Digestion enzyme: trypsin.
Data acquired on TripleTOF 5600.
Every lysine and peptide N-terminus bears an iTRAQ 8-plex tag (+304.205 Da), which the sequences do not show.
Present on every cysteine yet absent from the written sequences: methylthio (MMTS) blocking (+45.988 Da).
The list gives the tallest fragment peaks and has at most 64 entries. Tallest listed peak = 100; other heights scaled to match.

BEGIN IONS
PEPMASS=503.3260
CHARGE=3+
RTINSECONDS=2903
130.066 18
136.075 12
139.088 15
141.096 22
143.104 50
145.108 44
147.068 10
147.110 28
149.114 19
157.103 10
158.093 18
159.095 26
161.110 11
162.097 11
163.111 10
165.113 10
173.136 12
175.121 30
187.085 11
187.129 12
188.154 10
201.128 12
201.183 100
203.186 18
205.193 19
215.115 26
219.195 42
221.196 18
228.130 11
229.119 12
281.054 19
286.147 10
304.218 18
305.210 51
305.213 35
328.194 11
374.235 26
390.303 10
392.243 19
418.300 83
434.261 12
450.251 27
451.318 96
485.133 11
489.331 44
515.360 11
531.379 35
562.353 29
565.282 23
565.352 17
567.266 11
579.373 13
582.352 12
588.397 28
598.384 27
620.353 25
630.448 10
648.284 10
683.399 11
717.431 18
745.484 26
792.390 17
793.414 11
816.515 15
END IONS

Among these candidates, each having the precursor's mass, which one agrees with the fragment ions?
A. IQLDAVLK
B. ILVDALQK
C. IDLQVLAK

Option B. Matches among the b and y ions: 2 for A, 7 for B and 2 for C.

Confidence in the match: confident
Labelled peaks:
* 305.21 = whole tag
* 390.30 = a_1+
* 418.30 = b_1+
* 451.32 = y_1+
* 531.38 = b_2+
* 562.35 = y_2-NH3+
* 579.37 = y_2+
* 630.45 = b_3+
* 745.48 = b_4+
* 816.52 = b_5+